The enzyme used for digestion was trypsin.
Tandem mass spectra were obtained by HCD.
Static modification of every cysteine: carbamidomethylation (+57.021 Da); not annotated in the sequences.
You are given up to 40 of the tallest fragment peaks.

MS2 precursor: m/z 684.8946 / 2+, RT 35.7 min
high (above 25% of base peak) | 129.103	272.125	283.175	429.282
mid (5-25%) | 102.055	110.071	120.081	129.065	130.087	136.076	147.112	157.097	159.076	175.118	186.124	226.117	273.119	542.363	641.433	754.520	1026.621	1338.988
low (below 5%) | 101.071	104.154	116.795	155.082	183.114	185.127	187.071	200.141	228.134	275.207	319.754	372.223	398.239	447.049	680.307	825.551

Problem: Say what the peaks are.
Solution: 147.112 is y1 | 275.207 is y2 | 429.282 is y4 | 542.363 is y5 | 641.433 is y6 | 754.520 is y7 | 825.551 is y8 | 1026.621 is y10 | 157.097 is b2 | 272.125 is b3 | 130.087 is y1-NH3 | 129.103 is a2 | 155.082 is int PG | 159.076 is int AS | 185.127 is int AL | 186.124 is int GK | 187.071 is int DA | 273.119 is int ASN | 283.175 is int PGK | 398.239 is int NALV

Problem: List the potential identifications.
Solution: GVDASNALVLPGKK
Certainty: 99%

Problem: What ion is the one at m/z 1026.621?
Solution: The signal at m/z 1026.621 corresponds to y10, namely the last 10 residues (SNALVLPGKK), charge 1+.

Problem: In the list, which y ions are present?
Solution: y1, y2, y4, y5, y6, y7, y8 and y10.

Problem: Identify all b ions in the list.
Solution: b2 and b3.

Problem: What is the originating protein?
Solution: Probable ATP-dependent RNA helicase DHX37 (DHX37, Q8IY37), residues 42 to 55.